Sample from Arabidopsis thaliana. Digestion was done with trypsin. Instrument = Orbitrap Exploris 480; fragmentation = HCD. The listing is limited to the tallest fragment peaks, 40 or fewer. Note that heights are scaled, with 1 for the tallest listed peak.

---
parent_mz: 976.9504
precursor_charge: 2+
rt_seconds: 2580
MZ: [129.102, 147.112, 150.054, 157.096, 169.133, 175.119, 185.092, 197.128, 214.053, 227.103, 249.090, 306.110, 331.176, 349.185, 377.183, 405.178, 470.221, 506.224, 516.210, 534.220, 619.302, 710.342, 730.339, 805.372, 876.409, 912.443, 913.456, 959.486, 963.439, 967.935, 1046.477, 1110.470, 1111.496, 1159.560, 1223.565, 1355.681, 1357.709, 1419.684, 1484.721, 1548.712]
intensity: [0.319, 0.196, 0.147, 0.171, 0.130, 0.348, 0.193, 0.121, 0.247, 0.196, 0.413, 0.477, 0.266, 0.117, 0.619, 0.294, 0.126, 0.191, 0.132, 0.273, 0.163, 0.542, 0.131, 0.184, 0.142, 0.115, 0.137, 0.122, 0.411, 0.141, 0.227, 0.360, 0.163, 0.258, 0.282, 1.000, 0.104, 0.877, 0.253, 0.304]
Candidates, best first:
  TM[Oxidation]GVEPVIM[Oxidation]SAGELESDR	confident
Mods: oxidation on M2 and oxidation on M9
Monoisotopic mass: 1951.8867 Da
Mass error: -0.2 ppm
Measured neutral mass: 1951.886 Da
Order not shown by the fragments: T1-M2, P6-V7, G12-E13, S16-D17
Fragment assignments: 129.102 int GV-CO, 157.096 int GV, 169.133 int PV-CO, 175.119 y1+, 185.092 b2-CH4SO+, 197.128 int PV, 227.103 int EP, 249.090 b2+, 306.110 b3+, 377.183 y3+, 405.178 b4+, 470.221 b5-CH4SO+, 506.224 y4+, 516.210 b5-H2O+, 534.220 b5+, 619.302 y5+, 710.342 y13++, 730.339 b7+, 805.372 y7+, 876.409 y8+, 963.439 y9+, 967.935 precursor-H2O++, 1046.477 y10-CH4SO+, 1110.470 y10+, 1159.560 y11-CH4SO+, 1223.565 y11+, 1355.681 y13-CH4SO+, 1419.684 y13+, 1484.721 y14-CH4SO+, 1548.712 y14+